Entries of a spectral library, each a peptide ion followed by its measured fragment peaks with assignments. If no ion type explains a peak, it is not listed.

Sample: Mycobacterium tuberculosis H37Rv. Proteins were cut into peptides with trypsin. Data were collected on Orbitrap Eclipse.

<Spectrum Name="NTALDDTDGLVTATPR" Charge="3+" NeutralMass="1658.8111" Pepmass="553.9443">
<masses>175.119 188.103 216.098 255.145 272.172 287.136 373.222 400.224 444.258 527.292 545.305 626.360 644.374 885.366 886.352 903.369</masses>
<heights>22.3 5.5 16.7 11.8 16.5 8.2 13.0 4.9 31.2 8.7 100.0 6.3 49.9 8.7 11.7 10.6</heights>
<ann>"y1" "a2" "b2" "y2-17" "y2" "b3" "y3" "b4" "y4" "y5-18" "y5" "y6-18" "y6" "b9-18" "b9-17" "b9"</ann>
</Spectrum>
Confidence: 99%

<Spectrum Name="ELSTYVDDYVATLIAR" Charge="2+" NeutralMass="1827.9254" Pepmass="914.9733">
<masses>136.076 143.118 158.092 171.113 175.119 201.124 215.140 225.124 235.145 237.125 243.135 246.157 263.138 265.119 312.157 334.141 352.154 359.243 413.207 472.326 493.196 573.377 644.413 743.482 906.542 1021.571 1136.598 1235.666 1398.730 1499.773</masses>
<heights>31.6 6.6 5.6 9.4 29.7 7.1 41.3 15.8 11.1 10.3 15.3 11.4 5.1 9.2 13.4 17.5 5.2 7.0 9.3 8.3 8.6 9.4 27.1 25.9 50.6 43.4 100.0 72.1 25.2 7.3</heights>
<ann>"immonium Y" "int. VA-28" "y1-17" "int. VA" "y1" "int. LS" "a2" "b2-18" "int. YV-28" "int. TY-28" "b2" "y2" "int. YV" "int. TY" "b3-18" "int. STY-18" "int. STY" "y3" "b4-18" "y4" "int. YVDD" "y5" "y6" "y7" "y8" "y9" "y10" "y11" "y12" "y13"</ann>
</Spectrum>
Confidence: 99%